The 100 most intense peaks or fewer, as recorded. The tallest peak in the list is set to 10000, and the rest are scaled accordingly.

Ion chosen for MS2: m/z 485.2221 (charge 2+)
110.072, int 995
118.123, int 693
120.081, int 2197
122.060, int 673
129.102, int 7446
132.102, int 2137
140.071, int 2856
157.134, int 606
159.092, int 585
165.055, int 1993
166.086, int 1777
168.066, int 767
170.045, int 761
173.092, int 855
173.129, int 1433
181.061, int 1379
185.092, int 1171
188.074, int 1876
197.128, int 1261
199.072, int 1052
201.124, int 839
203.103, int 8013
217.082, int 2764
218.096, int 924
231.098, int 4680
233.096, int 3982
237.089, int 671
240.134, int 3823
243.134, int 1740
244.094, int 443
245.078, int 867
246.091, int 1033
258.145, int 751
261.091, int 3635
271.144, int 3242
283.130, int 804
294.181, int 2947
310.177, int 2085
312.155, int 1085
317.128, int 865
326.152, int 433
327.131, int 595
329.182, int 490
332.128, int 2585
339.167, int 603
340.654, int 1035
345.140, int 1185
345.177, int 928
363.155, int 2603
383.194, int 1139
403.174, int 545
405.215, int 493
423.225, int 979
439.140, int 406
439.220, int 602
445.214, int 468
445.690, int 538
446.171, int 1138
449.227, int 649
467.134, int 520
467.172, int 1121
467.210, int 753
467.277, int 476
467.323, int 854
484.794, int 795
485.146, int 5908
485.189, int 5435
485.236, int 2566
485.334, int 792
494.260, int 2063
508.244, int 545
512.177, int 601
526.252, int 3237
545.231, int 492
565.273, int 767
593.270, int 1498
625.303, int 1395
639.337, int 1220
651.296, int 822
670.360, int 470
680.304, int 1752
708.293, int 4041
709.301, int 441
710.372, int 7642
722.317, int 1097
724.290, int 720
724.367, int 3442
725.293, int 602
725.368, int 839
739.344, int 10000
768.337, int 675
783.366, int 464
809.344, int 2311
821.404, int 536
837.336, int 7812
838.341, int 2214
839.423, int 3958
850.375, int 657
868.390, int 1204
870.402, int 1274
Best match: TENMAEKF (high, 99%)
Monoisotopic mass: 968.4273 Da
Precursor mass error: +2.4 ppm
Neutral mass: 968.430 Da
Peak labels:
120.08: imm F
166.09: y1
203.10: a2
231.10: b2
294.18: y2
317.13: int(NMA)
327.13: b3-18
329.18: int(AEK)
332.13: int(MAE)
345.14: b3
405.22: y3-18
423.23: y3
446.17: int(ENMA)
494.26: y4
625.30: y5
722.32: y6-17
739.34: y6
850.38: y7-18
868.39: y7

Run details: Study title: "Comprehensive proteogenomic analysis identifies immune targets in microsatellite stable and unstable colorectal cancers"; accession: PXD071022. Species sampled: Homo sapiens. The sample: material: primary tumor tissue (large intestine); clinical group: colorectal adenocarcinoma; extract: HLA class I peptides (W6/32 immunoprecipitation). Digestion: none; peptides measured without protease treatment. The experiment used Orbitrap Ascend as its mass spectrometer.